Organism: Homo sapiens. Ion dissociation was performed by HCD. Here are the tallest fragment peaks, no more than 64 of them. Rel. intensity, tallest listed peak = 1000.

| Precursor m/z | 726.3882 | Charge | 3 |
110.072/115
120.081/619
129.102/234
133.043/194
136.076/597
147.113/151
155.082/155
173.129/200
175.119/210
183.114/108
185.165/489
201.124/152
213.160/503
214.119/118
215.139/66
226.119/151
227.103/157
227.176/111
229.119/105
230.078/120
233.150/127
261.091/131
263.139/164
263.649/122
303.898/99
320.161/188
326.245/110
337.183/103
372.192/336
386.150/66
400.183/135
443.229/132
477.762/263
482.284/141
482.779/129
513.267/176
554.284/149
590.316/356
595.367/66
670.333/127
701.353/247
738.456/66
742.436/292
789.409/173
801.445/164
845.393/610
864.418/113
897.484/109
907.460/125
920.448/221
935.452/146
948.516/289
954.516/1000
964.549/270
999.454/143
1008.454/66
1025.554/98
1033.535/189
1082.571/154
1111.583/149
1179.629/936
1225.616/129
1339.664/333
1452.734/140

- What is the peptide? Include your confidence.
  VLLADNVIC(+57.02)PGAPDFLAHVR, probability 99%

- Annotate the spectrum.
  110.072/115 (imm(H))
120.081/619 (imm(F))
129.102/234 (?)
133.043/194 (imm(C(cam)))
136.076/597 (?)
147.113/151 (?)
155.082/155 (internal-PG)
173.129/200 (?)
175.119/210 (y_1)
183.114/108 (?)
185.165/489 (a_2)
201.124/152 (?)
213.160/503 (b_2)
214.119/118 (internal-NV)
215.139/66 (?)
226.119/151 (internal-PGA)
227.103/157 (?)
227.176/111 (internal-LL)
229.119/105 (?)
230.078/120 (internal-DN)
233.150/127 (?)
261.091/131 (?)
263.139/164 (?)
263.649/122 (?)
303.898/99 (?)
320.161/188 (?)
326.245/110 (b_3)
337.183/103 (?)
372.192/336 (?)
386.150/66 (internal-C(+57.02)PGA)
400.183/135 (internal-ADNV)
443.229/132 (?)
477.762/263 (y_8^2+)
482.284/141 (y_4)
482.779/129 (?)
513.267/176 (?)
554.284/149 (?)
590.316/356 (y_11^2+)
595.367/66 (y_5)
670.333/127 (y_12^2+)
701.353/247 (?)
738.456/66 (?)
742.436/292 (y_6)
789.409/173 (?)
801.445/164 (?)
845.393/610 (?)
864.418/113 (?)
897.484/109 (?)
907.460/125 (?)
920.448/221 (?)
935.452/146 (?)
948.516/289 (?)
954.516/1000 (y_8)
964.549/270 (?)
999.454/143 (?)
1008.454/66 (?)
1025.554/98 (y_9)
1033.535/189 (?)
1082.571/154 (y_10)
1111.583/149 (?)
1179.629/936 (y_11)
1225.616/129 (?)
1339.664/333 (y_12)
1452.734/140 (y_13)